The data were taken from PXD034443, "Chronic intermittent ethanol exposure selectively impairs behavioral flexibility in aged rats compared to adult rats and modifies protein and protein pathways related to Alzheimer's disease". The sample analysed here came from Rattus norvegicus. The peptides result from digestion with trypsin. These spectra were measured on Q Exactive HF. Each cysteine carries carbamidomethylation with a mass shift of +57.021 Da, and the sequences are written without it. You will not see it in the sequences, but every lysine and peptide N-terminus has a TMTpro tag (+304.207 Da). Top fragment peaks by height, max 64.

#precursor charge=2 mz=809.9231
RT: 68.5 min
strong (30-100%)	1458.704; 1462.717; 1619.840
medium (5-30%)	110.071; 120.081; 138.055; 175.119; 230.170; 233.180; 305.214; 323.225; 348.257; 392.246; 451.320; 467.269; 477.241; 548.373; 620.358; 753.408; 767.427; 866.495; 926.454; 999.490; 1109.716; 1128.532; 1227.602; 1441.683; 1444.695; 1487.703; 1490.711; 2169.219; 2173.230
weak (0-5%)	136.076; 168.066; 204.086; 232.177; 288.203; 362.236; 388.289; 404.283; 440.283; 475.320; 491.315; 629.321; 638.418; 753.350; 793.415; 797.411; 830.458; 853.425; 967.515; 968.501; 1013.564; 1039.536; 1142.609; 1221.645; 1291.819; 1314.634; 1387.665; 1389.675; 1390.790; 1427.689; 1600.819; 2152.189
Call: SVEFVFESGSAR - almost certain, 99%
PTMs: only the fixed ones
Monoisotopic mass: 1617.8323 Da
Mass error: -0.4 ppm
Share of listed intensity explained: 17%
Protein: Mannosyl-oligosaccharide glucosidase (Mogs, O88941)
Precursor neutral mass: 1617.832 Da
Specificity: one end was not made by the enzyme
Assignments: 305.214 intact tag | 999.490 y9 | 477.241 y5 | 767.427 b4 | 175.119 y1 | 120.081 immonium F | 866.495 b5 | 620.358 b3 | 1227.602 y11 | 1128.532 y10 | 392.246 b1 | 1142.609 b7 | 753.350 y7 | 1013.564 b6 | 491.315 b2